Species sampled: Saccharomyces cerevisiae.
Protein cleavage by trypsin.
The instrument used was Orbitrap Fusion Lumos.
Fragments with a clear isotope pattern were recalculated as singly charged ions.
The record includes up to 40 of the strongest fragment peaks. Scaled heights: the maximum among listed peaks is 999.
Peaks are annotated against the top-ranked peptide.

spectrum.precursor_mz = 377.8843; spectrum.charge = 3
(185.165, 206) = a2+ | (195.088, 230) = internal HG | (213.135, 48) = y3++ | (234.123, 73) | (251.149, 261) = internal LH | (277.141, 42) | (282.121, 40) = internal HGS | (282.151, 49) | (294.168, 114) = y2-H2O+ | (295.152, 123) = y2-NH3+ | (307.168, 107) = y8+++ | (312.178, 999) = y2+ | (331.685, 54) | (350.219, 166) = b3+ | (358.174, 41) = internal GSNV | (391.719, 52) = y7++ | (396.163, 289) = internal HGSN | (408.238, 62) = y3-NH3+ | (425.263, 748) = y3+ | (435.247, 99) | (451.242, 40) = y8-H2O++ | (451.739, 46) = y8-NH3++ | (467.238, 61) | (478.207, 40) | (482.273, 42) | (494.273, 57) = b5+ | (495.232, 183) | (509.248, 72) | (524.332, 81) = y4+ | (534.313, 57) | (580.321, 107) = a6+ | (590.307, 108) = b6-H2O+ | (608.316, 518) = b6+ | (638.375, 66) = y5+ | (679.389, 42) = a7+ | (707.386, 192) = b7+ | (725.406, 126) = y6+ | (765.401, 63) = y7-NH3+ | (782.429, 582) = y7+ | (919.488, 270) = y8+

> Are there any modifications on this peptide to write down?
None.

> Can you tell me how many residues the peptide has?
Peptide length = 10 residues.

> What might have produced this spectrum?
  VLHGSNVIHR: 0.99